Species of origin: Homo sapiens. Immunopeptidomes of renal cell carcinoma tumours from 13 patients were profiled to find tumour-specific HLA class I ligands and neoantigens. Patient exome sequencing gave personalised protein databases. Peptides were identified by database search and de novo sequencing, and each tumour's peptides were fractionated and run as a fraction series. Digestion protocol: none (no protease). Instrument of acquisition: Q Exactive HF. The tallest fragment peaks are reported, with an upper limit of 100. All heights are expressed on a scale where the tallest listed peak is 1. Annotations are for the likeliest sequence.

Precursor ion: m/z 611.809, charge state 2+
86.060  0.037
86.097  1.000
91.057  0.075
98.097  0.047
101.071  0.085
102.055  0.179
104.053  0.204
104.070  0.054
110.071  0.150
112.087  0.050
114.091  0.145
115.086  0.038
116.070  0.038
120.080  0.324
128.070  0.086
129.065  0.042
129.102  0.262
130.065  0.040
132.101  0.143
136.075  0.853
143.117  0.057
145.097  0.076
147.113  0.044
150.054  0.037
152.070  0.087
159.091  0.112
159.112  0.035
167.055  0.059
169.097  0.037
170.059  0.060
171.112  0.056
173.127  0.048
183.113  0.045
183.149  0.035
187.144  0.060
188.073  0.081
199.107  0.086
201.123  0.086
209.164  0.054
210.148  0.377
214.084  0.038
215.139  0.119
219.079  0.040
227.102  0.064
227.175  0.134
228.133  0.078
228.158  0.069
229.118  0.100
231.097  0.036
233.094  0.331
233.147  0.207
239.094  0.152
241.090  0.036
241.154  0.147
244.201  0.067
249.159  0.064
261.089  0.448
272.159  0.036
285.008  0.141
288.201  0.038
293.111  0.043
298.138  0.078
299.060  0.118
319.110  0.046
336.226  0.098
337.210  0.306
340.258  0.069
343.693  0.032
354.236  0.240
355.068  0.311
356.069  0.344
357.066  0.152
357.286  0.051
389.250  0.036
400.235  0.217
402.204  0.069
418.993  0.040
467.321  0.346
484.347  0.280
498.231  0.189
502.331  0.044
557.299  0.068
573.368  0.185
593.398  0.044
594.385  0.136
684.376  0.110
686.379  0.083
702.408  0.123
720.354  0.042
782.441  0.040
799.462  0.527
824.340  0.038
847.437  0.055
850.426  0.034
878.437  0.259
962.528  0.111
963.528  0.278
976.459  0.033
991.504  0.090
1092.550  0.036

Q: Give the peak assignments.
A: y_1 at 132.101 | y_2 at 288.201 | y_3 at 389.250 | y_4 at 502.331 | y_5 at 573.368 | y_6 at 702.408 | y_7 at 799.462 | y_7²⁺ at 400.235 | y_8 at 962.528 | b_2 at 261.089 | y_1-H2O at 114.091 | y_7-NH3 at 782.441 | a_2 at 233.094 | int(PEA) at 298.138 | imm(L/I) at 86.097 | imm(E) at 102.055 | imm(M) at 104.053 | imm(R-NH3) at 112.087 | imm(Y) at 136.075

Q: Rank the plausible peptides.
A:
* MEYPEAITRL (very strong)

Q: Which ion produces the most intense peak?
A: The ion imm(L/I) gives the peak at m/z 86.097; it corresponds to the immonium ion of leucine or isoleucine.